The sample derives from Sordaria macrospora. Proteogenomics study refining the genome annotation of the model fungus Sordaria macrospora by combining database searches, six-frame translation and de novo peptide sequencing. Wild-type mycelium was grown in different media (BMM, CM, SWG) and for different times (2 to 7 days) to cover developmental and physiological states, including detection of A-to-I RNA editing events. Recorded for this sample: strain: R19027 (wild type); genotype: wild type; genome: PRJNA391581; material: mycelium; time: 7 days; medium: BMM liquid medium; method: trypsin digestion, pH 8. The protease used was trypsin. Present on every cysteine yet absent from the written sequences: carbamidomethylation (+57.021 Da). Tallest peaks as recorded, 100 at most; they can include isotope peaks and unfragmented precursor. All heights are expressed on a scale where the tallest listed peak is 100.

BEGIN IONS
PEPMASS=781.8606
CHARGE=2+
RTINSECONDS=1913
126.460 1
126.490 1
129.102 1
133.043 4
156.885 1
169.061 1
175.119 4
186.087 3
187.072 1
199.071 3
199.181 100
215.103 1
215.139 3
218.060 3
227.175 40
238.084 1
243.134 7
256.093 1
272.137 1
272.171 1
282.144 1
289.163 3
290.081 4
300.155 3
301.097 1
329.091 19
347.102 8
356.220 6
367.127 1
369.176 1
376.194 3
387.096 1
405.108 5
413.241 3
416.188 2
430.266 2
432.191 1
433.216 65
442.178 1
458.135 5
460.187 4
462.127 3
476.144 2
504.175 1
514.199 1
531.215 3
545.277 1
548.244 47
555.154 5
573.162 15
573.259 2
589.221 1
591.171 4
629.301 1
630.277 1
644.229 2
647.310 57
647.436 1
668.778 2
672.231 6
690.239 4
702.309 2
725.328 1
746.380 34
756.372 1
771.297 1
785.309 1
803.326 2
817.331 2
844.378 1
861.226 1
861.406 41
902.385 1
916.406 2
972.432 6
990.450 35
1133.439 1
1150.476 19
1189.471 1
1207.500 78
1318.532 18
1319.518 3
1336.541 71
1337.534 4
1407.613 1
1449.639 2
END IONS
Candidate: LIEGCEDVVDGSNR
Posterior probability: 99%
Modifications: only the fixed ones; Theoretical neutral mass: 1561.7042 Da; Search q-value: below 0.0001; Residues the ladder does not order: none
Peak identities:
  133.043 Imm-C(cam)
  169.061 int EG-H2O
  175.119 y1
  187.072 int EG
  199.181 a2
  215.103 int DV
  215.139 int IE-CO
  218.060 int GC
  227.175 b2
  243.134 int IE
  272.137 y2-NH3
  282.144 int IEG-H2O
  289.163 y2
  290.081 int CE
  300.155 int IEG
  329.091 int EGC-H2O
  347.102 int EGC
  356.220 b3
  376.194 y3
  387.096 int CED-H2O
  405.108 int CED
  413.241 b4
  416.188 y4-NH3
  433.216 y4
  460.187 int IEGC
  462.127 int GCED
  476.144 int EGCE
  504.175 int CEDV
  531.215 y5-NH3
  548.244 y5
  629.301 y6-H2O
  630.277 y6-NH3
  647.310 y6
  668.778 y12 2+
  702.309 b6
  725.328 y13 2+
  746.380 y7
  817.331 b7
  844.378 y8-NH3
  861.406 y8
  916.406 b8
  972.432 y9-H2O
  990.450 y9
  1133.439 y10-NH3
  1150.476 y10
  1207.500 y11
  1318.532 y12-H2O
  1319.518 y12-NH3
  1336.541 y12
  1337.534 y12 M+1
  1449.639 y13